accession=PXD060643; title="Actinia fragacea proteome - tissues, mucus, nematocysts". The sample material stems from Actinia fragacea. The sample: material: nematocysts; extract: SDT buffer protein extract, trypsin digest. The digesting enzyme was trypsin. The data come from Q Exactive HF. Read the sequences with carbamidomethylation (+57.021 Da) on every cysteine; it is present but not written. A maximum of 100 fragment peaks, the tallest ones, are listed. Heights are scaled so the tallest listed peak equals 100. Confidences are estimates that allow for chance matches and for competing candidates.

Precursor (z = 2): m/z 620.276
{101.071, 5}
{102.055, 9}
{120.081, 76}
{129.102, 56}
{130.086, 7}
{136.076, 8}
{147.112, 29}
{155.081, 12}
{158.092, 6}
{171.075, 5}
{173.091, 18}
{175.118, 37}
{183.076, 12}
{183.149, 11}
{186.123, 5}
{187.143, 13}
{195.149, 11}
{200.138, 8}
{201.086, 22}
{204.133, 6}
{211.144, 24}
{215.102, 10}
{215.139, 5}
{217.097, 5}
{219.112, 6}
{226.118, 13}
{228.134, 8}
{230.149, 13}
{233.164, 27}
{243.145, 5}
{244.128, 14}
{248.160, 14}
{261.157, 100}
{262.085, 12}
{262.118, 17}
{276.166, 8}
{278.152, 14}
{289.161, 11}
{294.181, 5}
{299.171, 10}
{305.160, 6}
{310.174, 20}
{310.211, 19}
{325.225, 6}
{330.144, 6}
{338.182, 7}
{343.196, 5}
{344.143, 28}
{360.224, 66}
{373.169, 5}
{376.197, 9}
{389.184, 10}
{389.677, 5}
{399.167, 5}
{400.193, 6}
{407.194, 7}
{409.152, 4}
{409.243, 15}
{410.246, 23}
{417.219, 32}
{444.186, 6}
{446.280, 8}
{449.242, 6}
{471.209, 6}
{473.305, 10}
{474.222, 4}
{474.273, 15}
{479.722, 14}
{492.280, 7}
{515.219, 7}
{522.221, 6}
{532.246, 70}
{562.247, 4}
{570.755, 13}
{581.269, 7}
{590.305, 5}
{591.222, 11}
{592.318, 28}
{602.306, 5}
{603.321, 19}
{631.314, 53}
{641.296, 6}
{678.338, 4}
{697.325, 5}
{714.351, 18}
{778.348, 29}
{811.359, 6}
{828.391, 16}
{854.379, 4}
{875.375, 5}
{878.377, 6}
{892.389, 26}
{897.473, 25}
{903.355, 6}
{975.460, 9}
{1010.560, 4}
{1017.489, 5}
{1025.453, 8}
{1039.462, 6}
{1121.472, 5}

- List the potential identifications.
  EAFNM[+15.9949]VDQNR
Posterior probability: 99%
Other possibilities: n/a

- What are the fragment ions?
  101.071: Q immonium | 102.055: a1 | 120.081: F immonium | 158.092: y1-NH3 | 173.091: a2 | 175.118: y1 | 183.076: b2-H2O | 201.086: b2 | 289.161: y2 | 330.144: b3-H2O | 389.677: y6(2+) | 400.193: y3-NH3 | 409.152: internal-FNM[+15.9949] | 417.219: y3 | 444.186: b4-H2O | 515.219: y4-NH3 | 532.246: y4 | 591.222: b5-H2O | 631.314: y5 | 714.351: y6-CH4SO | 778.348: y6 | 828.391: y7-CH4SO | 892.389: y7 | 975.460: y8-CH4SO | 1039.462: y8

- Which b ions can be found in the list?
  b2.

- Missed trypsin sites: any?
  Zero.

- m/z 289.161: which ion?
  Peak at m/z 289.161, assigned y2: the last 2 residues (NR), charge 1+.

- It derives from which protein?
  Myosin regulatory light polypeptide 9-like (LOC116288977, A0A6P8H882, Actinia tenebrosa), residues 38 to 47.